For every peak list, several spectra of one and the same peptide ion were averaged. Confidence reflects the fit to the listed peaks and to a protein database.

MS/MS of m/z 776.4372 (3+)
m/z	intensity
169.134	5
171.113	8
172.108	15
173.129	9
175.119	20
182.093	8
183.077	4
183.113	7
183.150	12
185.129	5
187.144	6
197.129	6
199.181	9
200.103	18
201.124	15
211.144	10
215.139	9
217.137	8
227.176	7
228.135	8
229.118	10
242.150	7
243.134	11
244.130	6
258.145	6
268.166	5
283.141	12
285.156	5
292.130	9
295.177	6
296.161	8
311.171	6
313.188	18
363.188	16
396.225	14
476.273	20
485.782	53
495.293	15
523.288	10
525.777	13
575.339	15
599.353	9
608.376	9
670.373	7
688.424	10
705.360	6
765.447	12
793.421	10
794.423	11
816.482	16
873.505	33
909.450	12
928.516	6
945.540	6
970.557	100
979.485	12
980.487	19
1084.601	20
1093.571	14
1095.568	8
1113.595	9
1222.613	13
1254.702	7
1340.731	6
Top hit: QALLDKIYQGLNPGGALVLSEK (99%)
Calculated mass: 2326.2896 Da; Share of listed intensity explained: 70%; Bond coverage: 12 of 21; Protein: Carboxy-S-adenosyl-L-methionine synthase (cmoA, P76290); Taxon: Escherichia coli
Marked peaks:
GL internal	171.113
a2	172.108
LS-CO internal	173.129
b2-NH3	183.077
LS-H2O internal	183.113
AL internal	185.129
LL-CO internal	199.181
b2	200.103
LS internal	201.124
LL internal	227.176
LN internal	228.135
LD internal	229.118
GAL internal	242.150
DK internal	244.130
y2-H2O	258.145
PGGA internal	283.141
GLN internal	285.156
YQ internal	292.130
b3-H2O	295.177
b3-NH3	296.161
b3	313.188
y3	363.188
PGGAL internal	396.225
y4	476.273
y10^2	485.782
PGGALV internal	495.293
b5-H2O	523.288
y5	575.339
b12-H2O^2	670.373
y6	688.424
b7-NH3	765.447
y8	816.482
y9	873.505
b8-NH3	928.516
b8	945.540
y10	970.557
y11	1084.601
b10-NH3	1113.595
y13	1254.702
b12-NH3	1340.731

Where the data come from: Organism of origin: Escherichia coli. Ion dissociation was performed by HCD.